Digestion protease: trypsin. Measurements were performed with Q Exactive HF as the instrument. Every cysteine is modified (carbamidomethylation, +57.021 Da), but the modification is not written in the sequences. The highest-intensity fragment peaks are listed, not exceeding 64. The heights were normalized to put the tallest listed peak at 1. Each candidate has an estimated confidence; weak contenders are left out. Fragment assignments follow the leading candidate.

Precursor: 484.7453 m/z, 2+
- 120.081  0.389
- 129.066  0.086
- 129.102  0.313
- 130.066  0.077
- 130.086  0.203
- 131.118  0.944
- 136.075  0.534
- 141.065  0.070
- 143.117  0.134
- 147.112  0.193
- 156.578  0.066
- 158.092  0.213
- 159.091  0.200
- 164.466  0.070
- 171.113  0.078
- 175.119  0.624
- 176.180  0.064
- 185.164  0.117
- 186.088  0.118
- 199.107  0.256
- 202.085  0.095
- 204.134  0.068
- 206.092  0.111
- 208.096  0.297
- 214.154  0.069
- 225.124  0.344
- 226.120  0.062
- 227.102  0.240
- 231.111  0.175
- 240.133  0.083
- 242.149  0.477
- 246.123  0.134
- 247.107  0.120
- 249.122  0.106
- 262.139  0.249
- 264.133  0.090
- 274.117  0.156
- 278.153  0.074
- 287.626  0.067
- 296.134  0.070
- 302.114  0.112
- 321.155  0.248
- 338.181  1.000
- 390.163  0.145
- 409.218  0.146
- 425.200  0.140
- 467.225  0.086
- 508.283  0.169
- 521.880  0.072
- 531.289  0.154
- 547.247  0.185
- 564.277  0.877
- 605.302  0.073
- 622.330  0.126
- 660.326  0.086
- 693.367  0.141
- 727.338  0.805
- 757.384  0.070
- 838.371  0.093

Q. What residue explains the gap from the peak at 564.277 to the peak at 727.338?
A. The gap comes to 163.061. The residue that fits is tyrosine (Y), residue mass 163.063.

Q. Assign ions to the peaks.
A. Y immonium at 136.075 | y(1)-NH3 at 158.092 | y(1) at 175.119 | int(PE-CO) at 199.107 | a(2) at 214.154 | b(2)-NH3 at 225.124 | int(PE) at 227.102 | b(2) at 242.149 | y(2)-NH3 at 321.155 | y(2) at 338.181 | int(YPE) at 390.163 | y(3) at 467.225 | y(4)-NH3 at 547.247 | y(4) at 564.277 | y(5) at 727.338 | y(6)-NH3 at 838.371

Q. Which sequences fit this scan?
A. LQYPEYR, almost certain

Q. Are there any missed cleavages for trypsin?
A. No missed cleavages.

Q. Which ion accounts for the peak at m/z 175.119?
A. Peak m/z 175.119 -> y(1): the last residue (R), charge 1+.

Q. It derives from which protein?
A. Formate dehydrogenase-O, major subunit (fdoG, B4F0S4, Proteus mirabilis), residues 108 to 114.

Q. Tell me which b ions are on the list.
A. b2.